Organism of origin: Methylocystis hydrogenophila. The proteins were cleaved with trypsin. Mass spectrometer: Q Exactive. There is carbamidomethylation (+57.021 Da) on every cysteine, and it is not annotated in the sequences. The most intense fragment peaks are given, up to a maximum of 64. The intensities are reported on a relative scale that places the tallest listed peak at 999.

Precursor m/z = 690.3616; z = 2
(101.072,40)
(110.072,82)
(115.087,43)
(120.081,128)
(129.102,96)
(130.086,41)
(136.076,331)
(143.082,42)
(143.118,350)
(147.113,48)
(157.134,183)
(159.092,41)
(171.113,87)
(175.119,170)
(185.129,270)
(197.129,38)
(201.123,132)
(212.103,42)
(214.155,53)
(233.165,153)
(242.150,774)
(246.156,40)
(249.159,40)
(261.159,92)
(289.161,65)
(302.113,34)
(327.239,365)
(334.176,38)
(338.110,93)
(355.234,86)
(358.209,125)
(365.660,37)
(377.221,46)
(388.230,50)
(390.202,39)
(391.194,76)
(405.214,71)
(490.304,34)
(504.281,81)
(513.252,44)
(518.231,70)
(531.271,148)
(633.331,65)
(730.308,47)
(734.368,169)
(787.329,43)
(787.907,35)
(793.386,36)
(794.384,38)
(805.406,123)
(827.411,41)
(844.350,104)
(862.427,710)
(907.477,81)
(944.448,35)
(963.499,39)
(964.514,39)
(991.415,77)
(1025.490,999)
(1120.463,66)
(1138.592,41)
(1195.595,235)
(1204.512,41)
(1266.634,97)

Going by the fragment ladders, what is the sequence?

The precursor's neutral mass is 1378.709 Da, given m/z 690.3616 and charge 2+.

Stepping through the y ions from the C-terminus, beginning from water plus a proton (19.018):
y1 175.119: +156.101 = R
y3 391.194: +216.075 = possibly D + T, or E + S (order not shown)
y4 504.281: +113.087 = L/I
y6 734.368: +230.087 = possibly E + T (order not shown)
y7 805.406: +71.038 = A
y8 862.427: +57.021 = G
y9 1025.490: +163.063 = Y
y11 1195.595: +170.105 = possibly A + V, or G + L/I (order not shown)
y12 1266.634: +71.039 = A
The whole peptide (MH+) lies 113.08 above the last y ion, matching L/I

b series, N-terminal end first, starting from the mass of a proton (1.007):
b2 185.129: +184.122 = possibly A + L/I (order not shown)
b3 242.150: +57.021 = G
b4 355.234: +113.084 = L/I

Reading, N- to C-terminus: LAGLYGA[gap 230.087]L[gap 216.075]R (unresolved stretches are given as masses). I and L are not distinguished.

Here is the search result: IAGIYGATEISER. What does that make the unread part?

TE accounts for the 230.087 gap (calc. 230.090).
SE accounts for the 216.075 gap (calc. 216.075).
Total: 1378.709 Da calculated, 1378.709 Da from the precursor.

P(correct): 99%
Peaks accounted for:
1025.490	y9+
242.150	b3+
862.427	y8+
327.239	a4+
143.118	int GI-CO
136.076	imm. Y
185.129	b2+
1195.595	y11+
157.134	a2+
175.119	y1+
734.368	y6+
201.123	int IS
805.406	y7+
1266.634	y12+
171.113	int GI
355.234	b4+
504.281	y4+
391.194	y3+
405.214	int AGIY
214.155	a3+
513.252	y9++
334.176	int GIY